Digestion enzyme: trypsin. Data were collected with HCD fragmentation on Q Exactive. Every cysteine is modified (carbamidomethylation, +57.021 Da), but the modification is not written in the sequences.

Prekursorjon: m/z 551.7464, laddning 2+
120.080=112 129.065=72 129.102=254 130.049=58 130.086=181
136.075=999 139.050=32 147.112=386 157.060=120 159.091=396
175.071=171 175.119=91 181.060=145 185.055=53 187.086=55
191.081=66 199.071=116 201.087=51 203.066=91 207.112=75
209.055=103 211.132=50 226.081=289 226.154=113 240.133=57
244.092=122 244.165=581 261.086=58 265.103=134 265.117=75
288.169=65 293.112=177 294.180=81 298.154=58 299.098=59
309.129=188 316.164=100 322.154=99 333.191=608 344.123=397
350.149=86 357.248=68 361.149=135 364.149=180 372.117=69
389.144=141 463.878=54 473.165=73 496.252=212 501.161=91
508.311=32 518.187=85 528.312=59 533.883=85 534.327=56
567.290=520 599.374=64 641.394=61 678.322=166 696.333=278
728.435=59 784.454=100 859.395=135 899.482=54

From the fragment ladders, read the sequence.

The precursor appears at m/z 551.7464 with charge 2+; its neutral mass is 1101.478 Da.

Here is the y series, read from the C-terminus and starting from water plus a proton (19.018):
y1 147.112: +128.094 = K
y2 333.191: +186.079 = W
y3 496.252: +163.061 = Y
y4 567.290: +71.038 = A
y5 696.333: +129.043 = E
y6 859.395: +163.062 = Y
Gap between the last y ion and the whole peptide (MH+): 243.09 = a gap, perhaps D + Q, or E + N, or G + W

Sequence with mass gaps: [243.09 Da]YEAYWK.

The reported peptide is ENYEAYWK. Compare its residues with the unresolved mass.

- EN: calculated 243.086, observed 243.09
Peptide mass: 1101.477 Da (calculated).

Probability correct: 99%
Fragment assignments:
129.10  y1-18
130.09  y1-17
136.08  Y immonium
147.11  y1
159.09  W immonium
201.09  int EA
226.08  b2-18
244.09  b2
265.12  int YE-28
293.11  int YE
316.16  y2-17
322.15  int YW-28
333.19  y2
350.15  int YW
364.15  int YEA
389.14  b3-18
496.25  y3
518.19  b4-18
567.29  y4
678.32  y5-18
696.33  y5
859.40  y6